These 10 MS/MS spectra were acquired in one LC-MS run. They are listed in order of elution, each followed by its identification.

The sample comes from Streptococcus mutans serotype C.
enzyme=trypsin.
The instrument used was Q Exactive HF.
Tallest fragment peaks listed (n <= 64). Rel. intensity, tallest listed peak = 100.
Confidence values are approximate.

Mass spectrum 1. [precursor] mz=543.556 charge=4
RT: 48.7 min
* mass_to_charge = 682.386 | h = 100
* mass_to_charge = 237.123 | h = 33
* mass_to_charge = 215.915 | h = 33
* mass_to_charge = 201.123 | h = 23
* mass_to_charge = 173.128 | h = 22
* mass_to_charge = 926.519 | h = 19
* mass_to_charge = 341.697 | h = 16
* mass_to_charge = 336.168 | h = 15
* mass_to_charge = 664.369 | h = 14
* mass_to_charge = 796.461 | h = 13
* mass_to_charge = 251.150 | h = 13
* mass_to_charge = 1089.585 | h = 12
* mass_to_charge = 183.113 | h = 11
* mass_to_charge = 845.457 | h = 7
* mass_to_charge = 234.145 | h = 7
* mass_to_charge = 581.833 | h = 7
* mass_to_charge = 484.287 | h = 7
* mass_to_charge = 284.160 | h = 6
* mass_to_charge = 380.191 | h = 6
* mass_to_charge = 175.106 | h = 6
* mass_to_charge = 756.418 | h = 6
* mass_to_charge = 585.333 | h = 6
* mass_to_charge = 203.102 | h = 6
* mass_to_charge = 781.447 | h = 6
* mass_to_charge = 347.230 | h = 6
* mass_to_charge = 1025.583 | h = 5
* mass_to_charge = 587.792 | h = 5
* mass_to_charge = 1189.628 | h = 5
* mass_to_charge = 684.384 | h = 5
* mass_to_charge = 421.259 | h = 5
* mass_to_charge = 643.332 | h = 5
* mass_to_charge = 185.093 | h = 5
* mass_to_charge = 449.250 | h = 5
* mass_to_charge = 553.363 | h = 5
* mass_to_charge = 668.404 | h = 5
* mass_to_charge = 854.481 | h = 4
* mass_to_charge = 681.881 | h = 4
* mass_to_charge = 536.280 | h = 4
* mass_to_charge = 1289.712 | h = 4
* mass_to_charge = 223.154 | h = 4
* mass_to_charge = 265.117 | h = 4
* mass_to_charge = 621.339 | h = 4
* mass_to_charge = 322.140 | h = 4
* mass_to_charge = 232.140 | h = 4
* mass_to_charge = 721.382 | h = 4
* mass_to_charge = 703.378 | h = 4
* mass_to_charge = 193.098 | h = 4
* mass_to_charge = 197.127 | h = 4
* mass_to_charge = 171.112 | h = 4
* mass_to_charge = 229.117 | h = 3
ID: VTTYGLKDKGVDLVPTHLSK [90%]
Fragment annotation:
682.386: y6+
237.123: int TY-CO
201.123: b2+
173.128: a2+
926.519: y17-H2O++
341.697: y6++
336.168: int PTH
664.369: y6-H2O+
251.150: int HL
183.113: b2-H2O+
234.145: y2+
581.833: b11++
484.287: y4+
284.160: b3-H2O+
175.106: int TT-CO
585.333: y5+
203.102: int TT
781.447: y7+
347.230: y3+
185.093: int TT-H2O
449.250: int PTHL
536.280: int PTHLS
223.154: int HL-CO
265.117: int TY
322.140: int TYG
197.127: int VP
171.112: int GL
229.117: int DL

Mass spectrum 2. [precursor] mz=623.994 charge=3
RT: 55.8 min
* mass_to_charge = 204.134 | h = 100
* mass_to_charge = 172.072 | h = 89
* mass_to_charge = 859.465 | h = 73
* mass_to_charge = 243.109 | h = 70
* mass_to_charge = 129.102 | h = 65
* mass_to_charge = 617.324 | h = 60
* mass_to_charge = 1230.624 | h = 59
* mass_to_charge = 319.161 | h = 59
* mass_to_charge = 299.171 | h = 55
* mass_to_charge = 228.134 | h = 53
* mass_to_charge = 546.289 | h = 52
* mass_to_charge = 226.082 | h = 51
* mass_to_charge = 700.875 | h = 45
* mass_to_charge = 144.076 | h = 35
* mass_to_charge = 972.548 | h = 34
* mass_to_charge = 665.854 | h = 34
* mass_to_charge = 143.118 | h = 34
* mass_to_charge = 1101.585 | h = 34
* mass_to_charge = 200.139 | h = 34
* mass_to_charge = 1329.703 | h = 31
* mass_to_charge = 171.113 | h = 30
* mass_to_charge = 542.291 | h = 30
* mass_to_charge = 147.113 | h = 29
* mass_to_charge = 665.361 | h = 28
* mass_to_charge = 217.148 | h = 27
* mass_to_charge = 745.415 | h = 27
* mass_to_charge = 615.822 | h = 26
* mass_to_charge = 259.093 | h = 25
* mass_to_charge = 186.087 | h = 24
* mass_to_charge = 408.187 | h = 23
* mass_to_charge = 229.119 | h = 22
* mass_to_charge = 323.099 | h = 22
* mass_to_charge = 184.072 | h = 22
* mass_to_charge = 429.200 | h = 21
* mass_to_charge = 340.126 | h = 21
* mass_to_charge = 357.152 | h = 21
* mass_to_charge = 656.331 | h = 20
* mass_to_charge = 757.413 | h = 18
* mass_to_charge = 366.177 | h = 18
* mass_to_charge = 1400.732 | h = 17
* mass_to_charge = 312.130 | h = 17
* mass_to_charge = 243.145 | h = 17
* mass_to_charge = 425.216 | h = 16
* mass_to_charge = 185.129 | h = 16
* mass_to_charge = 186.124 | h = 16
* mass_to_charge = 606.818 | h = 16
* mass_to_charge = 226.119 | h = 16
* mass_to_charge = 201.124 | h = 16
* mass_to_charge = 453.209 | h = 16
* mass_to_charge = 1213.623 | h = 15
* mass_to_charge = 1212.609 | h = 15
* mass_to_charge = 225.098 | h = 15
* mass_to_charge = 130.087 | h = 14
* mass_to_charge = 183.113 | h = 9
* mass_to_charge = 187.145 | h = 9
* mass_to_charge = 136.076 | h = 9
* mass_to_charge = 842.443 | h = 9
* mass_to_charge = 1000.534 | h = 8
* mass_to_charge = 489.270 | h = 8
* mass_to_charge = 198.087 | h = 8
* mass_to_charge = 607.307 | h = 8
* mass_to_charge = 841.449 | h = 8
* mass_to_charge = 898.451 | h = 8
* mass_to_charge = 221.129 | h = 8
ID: NGANLAVEEINKAGGIDGK [99%]
Fragment annotation:
204.134: y2+
172.072: b2+
859.465: y9+
243.109: b3+
129.102: y1-H2O+
617.324: y7+
1230.624: y12+
319.161: y3+
299.171: int ANL
228.134: int NL
546.289: y6+
226.082: b3-NH3+
700.875: y14++
144.076: a2+
972.548: y10+
143.118: int AV-CO
1101.585: y11+
200.139: int KA
1329.703: y13+
171.113: int AV
542.291: y11-H2O++
147.113: y1+
665.361: y13++
745.415: y8+
615.822: y12++
259.093: int EE
186.087: int AN
229.119: int VE
429.200: int AVEE
340.126: b4-NH3+
357.152: b4+
757.413: y15++
1400.732: y14+
243.145: int NK
185.129: int LA
186.124: y2-H2O+
606.818: y12-H2O++
201.124: int VE-CO
453.209: b5-NH3+
1213.623: y12-NH3+
1212.609: y12-H2O+
225.098: b3-H2O+
130.087: y1-NH3+
842.443: y9-NH3+
489.270: y5+
607.307: y12-NH3++
841.449: y9-H2O+

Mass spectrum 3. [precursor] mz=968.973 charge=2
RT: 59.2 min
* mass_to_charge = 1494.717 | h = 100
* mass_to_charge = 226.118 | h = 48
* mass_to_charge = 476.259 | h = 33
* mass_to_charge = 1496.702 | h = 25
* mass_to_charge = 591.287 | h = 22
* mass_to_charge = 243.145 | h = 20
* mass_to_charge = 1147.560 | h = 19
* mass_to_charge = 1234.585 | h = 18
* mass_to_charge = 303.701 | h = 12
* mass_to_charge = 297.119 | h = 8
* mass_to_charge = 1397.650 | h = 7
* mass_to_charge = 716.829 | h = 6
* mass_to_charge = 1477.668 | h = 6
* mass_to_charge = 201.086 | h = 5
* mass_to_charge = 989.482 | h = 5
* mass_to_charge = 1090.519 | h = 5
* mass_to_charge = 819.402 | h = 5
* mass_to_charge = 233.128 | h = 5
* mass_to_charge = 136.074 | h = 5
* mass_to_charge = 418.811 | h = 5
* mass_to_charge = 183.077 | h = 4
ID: EANKPYSGTAVIDDFGPR [90%]
Fragment annotation:
1494.717: y14+
476.259: y4+
591.287: y5+
243.145: int NK
1147.560: y11+
1234.585: y12+
297.119: b3-H2O+
1397.650: y13+
1477.668: y14-NH3+
201.086: b2+
819.402: y7+
136.074: immonium Y
183.077: b2-H2O+

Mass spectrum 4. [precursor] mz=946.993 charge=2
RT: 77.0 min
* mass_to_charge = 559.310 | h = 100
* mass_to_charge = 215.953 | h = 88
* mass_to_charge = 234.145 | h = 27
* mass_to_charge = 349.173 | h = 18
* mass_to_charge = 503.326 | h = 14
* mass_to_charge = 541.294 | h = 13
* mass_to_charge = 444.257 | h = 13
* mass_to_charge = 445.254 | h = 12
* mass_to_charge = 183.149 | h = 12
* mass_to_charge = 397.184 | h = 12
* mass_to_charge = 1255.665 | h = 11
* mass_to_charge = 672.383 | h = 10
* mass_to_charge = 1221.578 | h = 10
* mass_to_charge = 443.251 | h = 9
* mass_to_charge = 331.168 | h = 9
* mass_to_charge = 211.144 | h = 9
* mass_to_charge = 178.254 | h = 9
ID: LPGNQQGTYVYLPIDSK [90%]
Fragment annotation:
559.310: y5+
234.145: y2+
349.173: y3+
541.294: y5-H2O+
183.149: a2+
397.184: int PGNQ
1255.665: y11+
672.383: y6+
1221.578: b11+
331.168: y3-H2O+
211.144: b2+

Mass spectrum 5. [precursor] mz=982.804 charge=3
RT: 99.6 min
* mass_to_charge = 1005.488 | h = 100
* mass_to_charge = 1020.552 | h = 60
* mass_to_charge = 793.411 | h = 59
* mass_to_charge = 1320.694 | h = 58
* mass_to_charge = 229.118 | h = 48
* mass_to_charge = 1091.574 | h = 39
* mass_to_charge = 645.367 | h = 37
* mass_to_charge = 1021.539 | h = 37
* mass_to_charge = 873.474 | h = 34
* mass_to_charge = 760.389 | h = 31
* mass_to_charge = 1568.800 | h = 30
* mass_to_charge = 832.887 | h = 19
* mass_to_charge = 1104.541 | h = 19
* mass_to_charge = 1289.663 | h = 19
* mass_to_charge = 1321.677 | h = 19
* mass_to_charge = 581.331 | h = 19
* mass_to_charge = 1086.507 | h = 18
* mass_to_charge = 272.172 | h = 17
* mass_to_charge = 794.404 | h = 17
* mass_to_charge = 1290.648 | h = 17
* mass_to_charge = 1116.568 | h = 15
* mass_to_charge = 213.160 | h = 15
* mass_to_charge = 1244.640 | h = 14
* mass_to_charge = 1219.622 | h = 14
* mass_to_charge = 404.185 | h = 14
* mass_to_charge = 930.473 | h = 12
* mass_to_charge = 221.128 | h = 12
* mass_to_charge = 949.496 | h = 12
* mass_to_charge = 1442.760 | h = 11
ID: DIVKDNDASQYETFTQAFIDLKNDR [90%]
Fragment annotation:
1020.552: y8+
1320.694: y11+
229.118: b2+
1091.574: y9+
645.367: y5+
873.474: y7+
760.389: y6+
1568.800: y13+
1086.507: b10+
213.160: int IV
1219.622: y10+
404.185: y3+

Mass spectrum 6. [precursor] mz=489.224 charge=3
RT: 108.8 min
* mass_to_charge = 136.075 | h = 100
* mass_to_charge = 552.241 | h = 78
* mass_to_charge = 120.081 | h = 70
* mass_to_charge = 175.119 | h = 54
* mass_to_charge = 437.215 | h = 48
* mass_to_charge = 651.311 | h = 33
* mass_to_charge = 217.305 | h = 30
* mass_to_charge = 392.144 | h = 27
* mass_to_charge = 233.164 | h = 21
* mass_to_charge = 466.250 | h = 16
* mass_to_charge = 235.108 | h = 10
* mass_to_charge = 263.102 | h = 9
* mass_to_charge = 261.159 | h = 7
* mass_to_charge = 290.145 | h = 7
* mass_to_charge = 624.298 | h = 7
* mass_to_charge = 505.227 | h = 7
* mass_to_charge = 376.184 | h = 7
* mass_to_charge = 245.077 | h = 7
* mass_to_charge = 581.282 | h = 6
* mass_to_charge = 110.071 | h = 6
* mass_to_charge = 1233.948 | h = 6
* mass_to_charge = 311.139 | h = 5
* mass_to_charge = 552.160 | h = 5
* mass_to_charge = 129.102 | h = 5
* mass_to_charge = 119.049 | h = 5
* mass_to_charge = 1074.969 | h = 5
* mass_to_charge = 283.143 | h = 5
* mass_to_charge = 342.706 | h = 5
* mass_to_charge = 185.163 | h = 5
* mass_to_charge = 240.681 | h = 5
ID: LFEDFYVDFDR [99%]
Fragment annotation:
136.075: immonium Y
552.241: y4+
120.081: immonium F
175.119: y1+
437.215: y3+
651.311: y5+
392.144: int FED
233.164: a2+
235.108: int DF-CO
263.102: int DF
261.159: b2+
290.145: y2+
505.227: b4+
245.077: int ED
311.139: int FY
283.143: int FY-CO

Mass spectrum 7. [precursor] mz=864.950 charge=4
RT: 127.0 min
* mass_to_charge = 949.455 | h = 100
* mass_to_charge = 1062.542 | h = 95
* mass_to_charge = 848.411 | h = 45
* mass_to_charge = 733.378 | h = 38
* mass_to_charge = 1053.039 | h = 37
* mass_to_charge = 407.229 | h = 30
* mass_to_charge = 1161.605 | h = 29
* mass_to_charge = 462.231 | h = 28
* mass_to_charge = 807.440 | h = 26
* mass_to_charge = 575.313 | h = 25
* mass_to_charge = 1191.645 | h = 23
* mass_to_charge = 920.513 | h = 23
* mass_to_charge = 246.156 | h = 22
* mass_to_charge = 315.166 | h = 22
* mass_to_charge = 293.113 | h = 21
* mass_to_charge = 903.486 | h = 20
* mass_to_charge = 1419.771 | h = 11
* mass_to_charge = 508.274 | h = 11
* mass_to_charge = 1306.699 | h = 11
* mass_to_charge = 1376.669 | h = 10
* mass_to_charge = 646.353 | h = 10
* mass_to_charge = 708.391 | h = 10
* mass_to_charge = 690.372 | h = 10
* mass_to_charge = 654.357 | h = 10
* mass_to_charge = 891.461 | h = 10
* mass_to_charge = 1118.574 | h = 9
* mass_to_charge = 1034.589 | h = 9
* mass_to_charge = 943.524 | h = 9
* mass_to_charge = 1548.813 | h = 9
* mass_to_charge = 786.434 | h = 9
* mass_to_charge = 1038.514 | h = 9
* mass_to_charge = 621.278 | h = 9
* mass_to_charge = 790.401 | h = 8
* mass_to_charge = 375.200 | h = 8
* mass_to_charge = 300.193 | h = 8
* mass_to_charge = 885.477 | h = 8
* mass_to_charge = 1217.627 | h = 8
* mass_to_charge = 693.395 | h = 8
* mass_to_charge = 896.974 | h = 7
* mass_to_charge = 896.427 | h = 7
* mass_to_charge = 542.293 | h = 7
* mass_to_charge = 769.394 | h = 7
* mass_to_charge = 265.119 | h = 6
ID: TTLFNLLTGVYEPSEGSVELDGTLLNGKTPYK [90%]
Fragment annotation:
1053.039: y20++
407.229: y3+
807.440: y7+
920.513: y8+
903.486: y8-NH3+
1419.771: y13+
508.274: y4+
1306.699: y12+
690.372: b6+
943.524: b9-H2O+
1548.813: y14+
786.434: b7-NH3+
790.401: y7-NH3+
375.200: int LFN
693.395: y6+

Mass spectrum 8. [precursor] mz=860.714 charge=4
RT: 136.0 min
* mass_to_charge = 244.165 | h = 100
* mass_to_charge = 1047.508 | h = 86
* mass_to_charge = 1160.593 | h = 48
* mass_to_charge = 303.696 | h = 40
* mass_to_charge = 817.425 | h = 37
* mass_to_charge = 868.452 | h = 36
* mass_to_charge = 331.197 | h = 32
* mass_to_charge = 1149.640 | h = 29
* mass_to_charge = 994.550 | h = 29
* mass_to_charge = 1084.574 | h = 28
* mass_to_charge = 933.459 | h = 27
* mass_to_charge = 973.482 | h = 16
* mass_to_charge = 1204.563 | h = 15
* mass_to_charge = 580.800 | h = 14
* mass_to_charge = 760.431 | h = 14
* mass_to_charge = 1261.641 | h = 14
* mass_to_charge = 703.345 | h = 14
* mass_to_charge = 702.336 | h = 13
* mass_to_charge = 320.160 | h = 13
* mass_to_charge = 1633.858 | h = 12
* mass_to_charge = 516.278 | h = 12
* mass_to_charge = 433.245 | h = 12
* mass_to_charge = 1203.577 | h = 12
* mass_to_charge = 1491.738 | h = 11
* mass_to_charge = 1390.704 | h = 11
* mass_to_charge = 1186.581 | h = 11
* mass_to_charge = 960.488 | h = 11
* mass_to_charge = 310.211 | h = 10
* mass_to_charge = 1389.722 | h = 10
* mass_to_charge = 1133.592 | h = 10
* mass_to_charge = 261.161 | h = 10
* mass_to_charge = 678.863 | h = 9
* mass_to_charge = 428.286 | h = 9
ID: SIQDFKDVNIITAFITPFKEDGSINFAALPK [90%]
Fragment annotation:
244.165: y2+
1047.508: b9+
1160.593: b10+
817.425: y15++
933.459: b8+
580.800: b10++
760.431: y7+
1261.641: y12+
320.160: int TAF
1633.858: y15+
433.245: int ITAF
1389.722: y13+
261.161: int FI
678.863: b12-H2O++
428.286: y4+
Further peaks fit a co-eluting peptide: LPVIENDVLVGLLTEGTIADANPSK (3+, m/z 860.14): b3+ 310.211, y3+ 331.197, y5+ 516.278, y7+ 702.336, y12+ 1203.577

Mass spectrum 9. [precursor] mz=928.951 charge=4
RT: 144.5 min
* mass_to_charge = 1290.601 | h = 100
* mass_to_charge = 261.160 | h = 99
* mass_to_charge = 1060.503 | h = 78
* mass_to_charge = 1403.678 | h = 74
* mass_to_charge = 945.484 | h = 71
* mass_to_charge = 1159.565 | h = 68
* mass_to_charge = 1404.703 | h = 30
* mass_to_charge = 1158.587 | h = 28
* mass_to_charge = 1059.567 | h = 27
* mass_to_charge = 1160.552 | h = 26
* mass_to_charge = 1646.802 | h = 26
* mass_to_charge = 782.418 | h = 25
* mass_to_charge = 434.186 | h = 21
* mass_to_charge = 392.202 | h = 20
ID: LFMMGVMATQNQSLDADTIELLMVDYGIEAHQK [90%]
Fragment annotation:
1290.601: y11+
261.160: b2+
1060.503: y9+
1403.678: y12+
945.484: y8+
1159.565: y10+
782.418: y7+
392.202: b3+

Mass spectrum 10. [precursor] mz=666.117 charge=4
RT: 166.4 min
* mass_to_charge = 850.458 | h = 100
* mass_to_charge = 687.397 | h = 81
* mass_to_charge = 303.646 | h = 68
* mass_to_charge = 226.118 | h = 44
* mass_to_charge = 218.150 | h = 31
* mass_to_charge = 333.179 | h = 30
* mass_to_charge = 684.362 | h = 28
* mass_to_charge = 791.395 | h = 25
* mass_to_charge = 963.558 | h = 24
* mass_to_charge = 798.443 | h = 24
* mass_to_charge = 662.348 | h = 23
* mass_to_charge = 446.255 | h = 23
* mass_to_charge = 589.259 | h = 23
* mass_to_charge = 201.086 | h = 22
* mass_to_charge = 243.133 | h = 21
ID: EAILEQLLPQYAESLIYGAIIDAK [90%]
Fragment annotation:
850.458: y8+
687.397: y7+
226.118: int PQ
218.150: y2+
333.179: y3+
684.362: b6+
963.558: y9+
446.255: y4+
589.259: int PQYAE
201.086: b2+
243.133: int LE